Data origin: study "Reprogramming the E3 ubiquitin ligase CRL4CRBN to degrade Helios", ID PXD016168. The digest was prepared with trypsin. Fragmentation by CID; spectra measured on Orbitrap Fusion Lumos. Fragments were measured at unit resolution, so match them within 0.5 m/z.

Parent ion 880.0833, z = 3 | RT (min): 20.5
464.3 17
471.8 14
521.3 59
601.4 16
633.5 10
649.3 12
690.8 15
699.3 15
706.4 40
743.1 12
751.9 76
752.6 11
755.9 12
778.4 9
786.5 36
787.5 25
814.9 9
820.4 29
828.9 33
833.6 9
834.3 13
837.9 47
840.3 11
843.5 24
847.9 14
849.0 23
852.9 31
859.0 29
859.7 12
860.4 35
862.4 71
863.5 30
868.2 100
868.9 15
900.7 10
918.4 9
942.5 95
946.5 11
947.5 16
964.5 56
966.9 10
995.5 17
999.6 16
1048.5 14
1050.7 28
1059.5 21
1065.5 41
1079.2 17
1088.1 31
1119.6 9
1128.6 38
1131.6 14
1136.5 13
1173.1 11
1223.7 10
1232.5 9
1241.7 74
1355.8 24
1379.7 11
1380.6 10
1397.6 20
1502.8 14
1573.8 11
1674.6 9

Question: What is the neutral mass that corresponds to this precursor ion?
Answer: Applying (m/z − 1.00728) × 3 yields 2637.228 Da.

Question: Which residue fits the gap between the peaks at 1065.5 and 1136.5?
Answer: A gap of 71.0 fits alanine (A), residue mass 71.0.

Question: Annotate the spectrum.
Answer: 464.3 is y4; 521.3 is y5; 649.3 is y6; 706.4 is y7; 820.4 is y8; 964.5 is y10; 1065.5 is y11; 1136.5 is y12; 1397.6 is y14; 699.3 is y14²⁺; 755.9 is y15²⁺; 849.0 is y17²⁺; 601.4 is b3; 786.5 is b5; 843.5 is b6; 942.5 is b7; 999.6 is b8; 1128.6 is b9; 1241.7 is b10; 1355.8 is b11; 1502.8 is b12; 751.9 is b12²⁺; 1573.8 is b13; 837.9 is b14²⁺; 966.9 is b17²⁺; 995.5 is b18²⁺; 1059.5 is b19²⁺; 1088.1 is b20²⁺; 1131.6 is b21²⁺; 1232.5 is b23²⁺; 860.4 is y9-NH3; 946.5 is y10-H2O; 1048.5 is y11-NH3; 1379.7 is y14-H2O; 743.1 is b12-H2O²⁺; 778.4 is b13-H2O²⁺; 828.9 is b14-H2O²⁺; 1050.7 is b19-H2O²⁺; 1079.2 is b20-H2O²⁺; 1173.1 is b22-H2O²⁺; 1223.7 is b10-H2O or b23-H2O²⁺; 1380.6 is y14-H2O M+1

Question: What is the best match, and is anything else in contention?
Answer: [TMT6plex]-QNEGQGVGEINM[Oxidation]ATSGNGQGSTTR
Chance of being right: 99%

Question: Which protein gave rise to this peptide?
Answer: Adenomatous polyposis coli protein (APC, P25054), residues 260 to 283.